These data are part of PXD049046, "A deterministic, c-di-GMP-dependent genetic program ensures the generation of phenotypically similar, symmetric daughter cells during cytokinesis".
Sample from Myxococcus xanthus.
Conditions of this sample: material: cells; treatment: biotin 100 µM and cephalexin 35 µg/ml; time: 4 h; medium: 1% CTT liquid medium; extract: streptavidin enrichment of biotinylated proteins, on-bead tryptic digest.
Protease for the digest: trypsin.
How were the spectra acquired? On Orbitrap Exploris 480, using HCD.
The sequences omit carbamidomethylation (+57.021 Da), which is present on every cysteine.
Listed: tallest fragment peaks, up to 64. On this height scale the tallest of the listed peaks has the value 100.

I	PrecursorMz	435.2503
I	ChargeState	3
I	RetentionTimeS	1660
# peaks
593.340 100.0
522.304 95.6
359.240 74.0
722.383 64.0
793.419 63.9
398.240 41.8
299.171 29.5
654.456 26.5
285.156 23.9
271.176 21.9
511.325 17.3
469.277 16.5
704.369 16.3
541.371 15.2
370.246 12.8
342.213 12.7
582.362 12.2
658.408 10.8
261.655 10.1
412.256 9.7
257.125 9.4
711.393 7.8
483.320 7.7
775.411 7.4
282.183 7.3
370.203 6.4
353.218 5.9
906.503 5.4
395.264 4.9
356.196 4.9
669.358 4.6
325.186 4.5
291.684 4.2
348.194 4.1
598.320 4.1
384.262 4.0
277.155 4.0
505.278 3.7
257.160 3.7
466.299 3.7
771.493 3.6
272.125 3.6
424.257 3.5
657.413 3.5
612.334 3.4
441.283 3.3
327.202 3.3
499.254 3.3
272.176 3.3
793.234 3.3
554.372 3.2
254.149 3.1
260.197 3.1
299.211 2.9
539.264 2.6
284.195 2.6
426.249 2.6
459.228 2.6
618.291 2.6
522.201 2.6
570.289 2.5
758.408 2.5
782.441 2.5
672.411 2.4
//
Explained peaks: 359.24 y3; 522.30 y4; 261.66 y4++; 593.34 y5; 722.38 y6; 793.42 y7; 906.50 y8; 327.20 b4; 398.24 b5; 511.33 b6; 582.36 b7; 782.44 b9; 342.21 y3-NH3; 505.28 y4-NH3; 704.37 y6-H2O; 775.41 y7-H2O; 370.25 a5; 272.13 int(AEA); 277.16 int(YL); 299.17 int(IGGA); 348.19 int(AYL)
Best candidate: VIGGAIAEAYLAR
Match confidence: secure
Modifications: none | Chemical formula: C59H98N16O17 | Calculated monoisotopic mass: 1302.7296 Da | Precursor error: -0.4 ppm | Share of listed intensity explained: 68% | Bonds covered: 7 of 12 | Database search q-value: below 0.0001 | Source protein: Chorismate synthase (aroC, A0AAE6KSR8) | Order not shown by the fragments: V1-G4, L11-R13